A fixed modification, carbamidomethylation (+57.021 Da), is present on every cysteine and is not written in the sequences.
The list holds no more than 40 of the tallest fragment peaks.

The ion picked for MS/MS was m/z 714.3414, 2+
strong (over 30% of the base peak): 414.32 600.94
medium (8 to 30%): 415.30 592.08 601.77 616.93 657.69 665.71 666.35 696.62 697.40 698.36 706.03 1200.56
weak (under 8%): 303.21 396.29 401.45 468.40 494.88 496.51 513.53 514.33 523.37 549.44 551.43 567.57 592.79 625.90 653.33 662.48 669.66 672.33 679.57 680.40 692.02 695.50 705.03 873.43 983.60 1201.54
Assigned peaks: 303.21 = y2 +KR; 873.43 = y7; 494.88 = y8^2+ +D; 1200.56 = y10 +PD; 600.94 = y10^2+; 657.69 = y11^2+ +L; 414.32 = y3-18; 666.35 = b6-18; 415.30 = y3-18 13C; 1201.54 = y10 13C
Ranked matches:
#1 NLPDDENTPEKR, probability 0.90
PTMs: none
Elemental formula: C58H94N18O24
Theoretical neutral mass: 1426.6688 Da
Matched intensity: 50%
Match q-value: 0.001
From protein: Recoverin (Rcvrn, Q8VH47)
Position in protein: 140-151

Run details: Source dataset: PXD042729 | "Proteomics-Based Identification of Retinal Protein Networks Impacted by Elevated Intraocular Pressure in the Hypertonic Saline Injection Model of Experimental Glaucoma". Derived from Rattus norvegicus. The sample: strain: Brown Norway; material: retina; health: ocular hypertension; treatment: hypertonic saline episcleral vein injection; time: 3 weeks after ocular hypertension. Peptides were generated by digestion with trypsin. Instrument for these spectra: LTQ Orbitrap Velos. Fragment m/z values are accurate only to about 0.5.